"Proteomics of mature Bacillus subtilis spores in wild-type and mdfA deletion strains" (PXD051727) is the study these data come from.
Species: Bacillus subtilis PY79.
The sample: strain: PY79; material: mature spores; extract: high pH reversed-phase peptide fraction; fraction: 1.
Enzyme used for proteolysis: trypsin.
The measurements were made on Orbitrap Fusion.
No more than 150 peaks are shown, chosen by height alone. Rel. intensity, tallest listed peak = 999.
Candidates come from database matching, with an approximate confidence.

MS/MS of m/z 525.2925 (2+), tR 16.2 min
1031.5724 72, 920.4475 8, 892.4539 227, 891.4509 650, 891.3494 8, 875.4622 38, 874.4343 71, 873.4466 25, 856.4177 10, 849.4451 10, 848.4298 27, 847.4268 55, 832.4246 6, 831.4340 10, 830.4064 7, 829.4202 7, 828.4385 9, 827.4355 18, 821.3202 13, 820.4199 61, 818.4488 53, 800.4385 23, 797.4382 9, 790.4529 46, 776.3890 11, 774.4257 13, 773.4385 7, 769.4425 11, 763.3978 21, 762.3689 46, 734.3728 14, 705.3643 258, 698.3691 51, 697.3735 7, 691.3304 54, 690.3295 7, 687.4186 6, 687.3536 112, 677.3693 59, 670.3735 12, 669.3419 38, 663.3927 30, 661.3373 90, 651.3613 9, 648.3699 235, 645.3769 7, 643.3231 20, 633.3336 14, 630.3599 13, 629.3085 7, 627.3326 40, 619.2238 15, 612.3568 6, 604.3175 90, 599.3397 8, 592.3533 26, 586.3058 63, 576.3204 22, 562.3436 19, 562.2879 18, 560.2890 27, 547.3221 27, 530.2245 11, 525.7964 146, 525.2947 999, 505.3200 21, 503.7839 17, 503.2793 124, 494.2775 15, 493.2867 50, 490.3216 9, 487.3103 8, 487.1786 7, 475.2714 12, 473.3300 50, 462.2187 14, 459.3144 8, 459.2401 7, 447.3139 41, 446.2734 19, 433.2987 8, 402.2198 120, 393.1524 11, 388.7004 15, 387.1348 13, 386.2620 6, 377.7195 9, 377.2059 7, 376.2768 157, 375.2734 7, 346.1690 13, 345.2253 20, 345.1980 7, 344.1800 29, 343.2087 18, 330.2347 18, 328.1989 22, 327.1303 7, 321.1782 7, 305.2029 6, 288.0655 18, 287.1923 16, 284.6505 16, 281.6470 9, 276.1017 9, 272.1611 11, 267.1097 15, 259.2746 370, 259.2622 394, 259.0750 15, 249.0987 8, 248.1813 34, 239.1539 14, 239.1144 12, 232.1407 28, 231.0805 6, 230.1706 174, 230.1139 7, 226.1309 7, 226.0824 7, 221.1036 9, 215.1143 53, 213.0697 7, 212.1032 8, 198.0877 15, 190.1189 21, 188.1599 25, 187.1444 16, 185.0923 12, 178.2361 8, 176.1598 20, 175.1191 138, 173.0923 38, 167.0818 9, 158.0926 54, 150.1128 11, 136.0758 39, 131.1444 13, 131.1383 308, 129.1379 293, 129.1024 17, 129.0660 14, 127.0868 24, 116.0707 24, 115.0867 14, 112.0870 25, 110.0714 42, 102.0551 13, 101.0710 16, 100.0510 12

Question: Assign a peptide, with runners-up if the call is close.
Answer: [TMT6plex]-GDTTTIGR
Certainty: 0.99
Other contenders: none

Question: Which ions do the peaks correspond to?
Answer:
| m/z | ion |
|---|---|
| 112.09 | R-NH3 immonium |
| 129.14 | reporter |
| 131.14 | reporter |
| 131.14 | reporter |
| 158.09 | y1-NH3 |
| 175.12 | y1 |
| 215.11 | y2-NH3 |
| 230.17 | cleaved tag |
| 232.14 | y2 |
| 272.16 | int(TIG) |
| 287.19 | b1 |
| 328.20 | y3-NH3 |
| 345.23 | y3 |
| 402.22 | b2 |
| 446.27 | y4 |
| 475.27 | a3 |
| 525.29 | p²⁺ |
| 525.80 | p²⁺ iso1 |
| 547.32 | y5 |
| 576.32 | a4 |
| 586.31 | b4-H2O |
| 604.32 | b4 |
| 630.36 | y6-H2O |
| 648.37 | y6 |
| 677.37 | a5 |
| 687.35 | b5-H2O |
| 705.36 | b5 |
| 763.40 | y7 |
| 790.45 | a6 |
| 800.44 | b6-H2O |
| 818.45 | b6 |
| 875.46 | b7 |

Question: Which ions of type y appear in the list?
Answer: y1, y2, y3, y4, y5, y6 and y7.